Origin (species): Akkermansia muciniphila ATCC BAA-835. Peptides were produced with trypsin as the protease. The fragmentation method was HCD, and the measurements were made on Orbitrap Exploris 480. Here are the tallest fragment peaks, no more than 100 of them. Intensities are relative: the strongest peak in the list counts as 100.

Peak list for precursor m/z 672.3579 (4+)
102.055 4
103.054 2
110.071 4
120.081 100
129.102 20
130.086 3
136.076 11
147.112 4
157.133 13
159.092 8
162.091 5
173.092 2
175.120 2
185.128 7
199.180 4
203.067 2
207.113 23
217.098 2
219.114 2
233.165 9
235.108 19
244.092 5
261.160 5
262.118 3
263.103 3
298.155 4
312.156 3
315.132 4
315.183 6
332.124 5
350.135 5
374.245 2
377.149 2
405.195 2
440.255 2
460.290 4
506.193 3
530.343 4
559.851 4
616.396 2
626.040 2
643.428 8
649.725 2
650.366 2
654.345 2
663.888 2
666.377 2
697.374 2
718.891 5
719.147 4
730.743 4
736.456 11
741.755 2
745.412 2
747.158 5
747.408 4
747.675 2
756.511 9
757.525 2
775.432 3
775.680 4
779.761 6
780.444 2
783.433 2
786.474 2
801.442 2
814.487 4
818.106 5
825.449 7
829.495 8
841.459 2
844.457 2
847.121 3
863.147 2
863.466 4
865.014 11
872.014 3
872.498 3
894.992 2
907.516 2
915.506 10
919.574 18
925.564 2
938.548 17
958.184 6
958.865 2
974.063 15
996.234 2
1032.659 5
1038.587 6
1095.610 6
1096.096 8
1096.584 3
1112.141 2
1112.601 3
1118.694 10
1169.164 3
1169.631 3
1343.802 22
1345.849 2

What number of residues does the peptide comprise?
Length: 22 residues.

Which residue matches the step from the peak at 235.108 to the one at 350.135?
The gap amounts to 115.027; the matching residue is aspartate (D) at residue mass 115.027.

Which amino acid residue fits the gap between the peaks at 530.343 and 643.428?
The interval measures 113.085 and matches leucine or isoleucine (L/I), residue mass 113.084.

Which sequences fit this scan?
1) FSDFNEAFAWKPDVIYLLRVQK, 0.99

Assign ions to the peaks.
mz,ion
147.112,y1+
374.245,y3+
530.343,y4+
643.428,y5+
756.511,y6+
919.574,y7+
460.290,y7++
1032.659,y8+
1343.802,y11+
736.456,y12++
829.495,y13++
865.014,y14++
938.548,y15++
626.040,y15+++
974.063,y16++
1038.587,y17++
1095.610,y18++
730.743,y18+++
779.761,y19+++
818.106,y20+++
847.121,y21+++
235.108,b2+
350.135,b3+
129.102,y1-H2O+
130.086,y1-NH3+
663.888,y11-NH3++
217.098,b2-H2O+
332.124,b3-H2O+
207.113,a2+
203.067,internal SD
219.114,internal AF
244.092,internal NE
262.118,internal FN
263.103,internal DF
312.156,internal PDV
315.132,internal NEA
315.183,internal WK
377.149,internal DFN
405.195,internal FAW
440.255,internal KPDV
506.193,internal DFNE
102.055,immonium E
120.081,immonium F
136.076,immonium Y
159.092,immonium W

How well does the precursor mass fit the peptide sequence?
Theory gives m/z 672.3562; the error is then +2.6 ppm.

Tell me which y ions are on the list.
y1, y3, y4, y5, y6, y7, y8, y11, y12, y13, y14, y15, y16, y17, y18, y19, y20 and y21.